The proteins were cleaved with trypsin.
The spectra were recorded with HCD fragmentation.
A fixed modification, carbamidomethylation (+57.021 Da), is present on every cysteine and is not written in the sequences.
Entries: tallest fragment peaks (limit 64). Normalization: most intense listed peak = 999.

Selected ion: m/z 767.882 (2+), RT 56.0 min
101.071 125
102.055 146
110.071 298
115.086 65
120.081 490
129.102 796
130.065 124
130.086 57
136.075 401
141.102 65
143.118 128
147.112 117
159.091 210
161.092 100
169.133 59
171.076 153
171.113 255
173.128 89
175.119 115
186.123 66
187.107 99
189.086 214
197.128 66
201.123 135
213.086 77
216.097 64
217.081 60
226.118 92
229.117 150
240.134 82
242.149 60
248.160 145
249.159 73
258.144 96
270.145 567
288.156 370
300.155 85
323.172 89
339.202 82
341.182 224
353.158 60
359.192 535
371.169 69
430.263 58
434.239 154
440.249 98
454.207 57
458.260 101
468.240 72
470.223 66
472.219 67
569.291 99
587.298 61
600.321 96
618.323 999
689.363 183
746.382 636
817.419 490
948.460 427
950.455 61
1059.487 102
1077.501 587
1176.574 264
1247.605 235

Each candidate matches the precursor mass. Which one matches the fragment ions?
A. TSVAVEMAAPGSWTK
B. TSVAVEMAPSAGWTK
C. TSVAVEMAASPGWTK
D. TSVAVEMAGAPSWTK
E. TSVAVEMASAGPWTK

Candidate D, TSVAVEMAGAPSWTK.

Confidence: secure
Assigned peaks:
102.055 imm(E)
129.102 y1-H2O
130.086 y1-NH3
143.118 VA-CO internal
147.112 y1
159.091 imm(W)
161.092 a2
171.076 b2-H2O
171.113 VA internal
187.107 SV internal
189.086 b2
201.123 VE-CO internal
226.118 GAP internal
229.117 VE internal
240.134 SVA-H2O internal
248.160 y2
258.144 SVA internal
270.145 b3-H2O
288.156 b3
300.155 AVE internal
341.182 b4-H2O
353.158 PSW-H2O internal
359.192 b4
371.169 PSW internal
430.263 a5
434.239 y3
440.249 b5-H2O
458.260 b5
472.219 PSWT internal
569.291 b6-H2O
587.298 b6
618.323 y5
689.363 y6
746.382 y7
817.419 y8
948.460 y9
1059.487 y10-H2O
1077.501 y10
1176.574 y11
1247.605 y12